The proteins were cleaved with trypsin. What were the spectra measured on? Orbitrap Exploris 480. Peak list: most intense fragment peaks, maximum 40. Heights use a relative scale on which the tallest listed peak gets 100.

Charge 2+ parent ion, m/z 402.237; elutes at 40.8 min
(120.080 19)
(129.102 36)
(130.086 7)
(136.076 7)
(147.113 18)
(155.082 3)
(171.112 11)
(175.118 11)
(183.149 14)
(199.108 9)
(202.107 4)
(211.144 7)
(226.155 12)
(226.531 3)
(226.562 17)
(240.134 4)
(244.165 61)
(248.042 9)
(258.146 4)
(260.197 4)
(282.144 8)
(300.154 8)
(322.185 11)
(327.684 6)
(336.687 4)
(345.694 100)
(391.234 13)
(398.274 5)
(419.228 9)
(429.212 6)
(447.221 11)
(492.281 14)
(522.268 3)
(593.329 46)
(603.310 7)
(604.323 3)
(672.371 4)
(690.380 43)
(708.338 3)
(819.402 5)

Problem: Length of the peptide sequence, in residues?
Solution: Its length is 7 residues.

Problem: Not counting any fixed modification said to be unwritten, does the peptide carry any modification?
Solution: No modifications to list.

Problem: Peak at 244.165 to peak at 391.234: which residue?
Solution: The gap amounts to 147.069; the matching residue is phenylalanine (F) at residue mass 147.068.

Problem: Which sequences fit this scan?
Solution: LPTTFPK [confident]

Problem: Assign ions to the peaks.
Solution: 120.080 -> imm F; 129.102 -> y1-H2O; 130.086 -> y1-NH3; 147.113 -> y1; 171.112 -> int(PT-CO); 183.149 -> a2; 199.108 -> int(PT); 211.144 -> b2; 226.155 -> y2-H2O; 244.165 -> y2; 282.144 -> int(PTT-H2O); 300.154 -> int(PTT); 336.687 -> y6-H2O++; 345.694 -> y6++; 391.234 -> y3; 447.221 -> int(PTTF); 492.281 -> y4; 593.329 -> y5; 672.371 -> y6-H2O; 690.380 -> y6

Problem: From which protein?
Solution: Beta-glucosidase-like glycosyl hydrolase (Ferpe_0440, H9UAN7), residues 543 to 549.

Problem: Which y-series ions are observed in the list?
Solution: y1, y2, y3, y4, y5 and y6.